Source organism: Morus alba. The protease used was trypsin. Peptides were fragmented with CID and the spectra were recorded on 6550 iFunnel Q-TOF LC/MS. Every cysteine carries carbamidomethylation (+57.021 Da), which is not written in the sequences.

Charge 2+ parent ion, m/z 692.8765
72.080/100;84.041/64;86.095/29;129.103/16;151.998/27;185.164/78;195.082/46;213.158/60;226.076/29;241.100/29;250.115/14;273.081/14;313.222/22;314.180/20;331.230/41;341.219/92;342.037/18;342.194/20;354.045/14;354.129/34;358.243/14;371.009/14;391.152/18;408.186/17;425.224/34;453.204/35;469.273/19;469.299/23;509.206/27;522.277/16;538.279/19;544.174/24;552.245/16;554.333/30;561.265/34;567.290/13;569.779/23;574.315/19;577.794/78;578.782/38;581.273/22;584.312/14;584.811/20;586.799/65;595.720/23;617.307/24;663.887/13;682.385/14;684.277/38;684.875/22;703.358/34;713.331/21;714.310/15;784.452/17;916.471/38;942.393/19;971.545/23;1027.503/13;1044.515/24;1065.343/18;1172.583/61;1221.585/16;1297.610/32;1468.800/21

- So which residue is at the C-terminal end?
  Lysine, written K.

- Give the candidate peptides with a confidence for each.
  VIQQNVENELAK
Confidence: 0.99

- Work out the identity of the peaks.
  72.080 = imm. V; 86.095 = imm. L/I; 129.103 = y1-H2O; 185.164 = a2; 213.158 = b2; 313.222 = a3; 331.230 = y3; 341.219 = b3; 469.273 = b4; 574.315 = y5; 577.794 = y10-H2O(2+); 586.799 = y10(2+); 682.385 = b6; 703.358 = y6; 916.471 = y8; 1027.503 = y9-NH3; 1044.515 = y9; 1172.583 = y10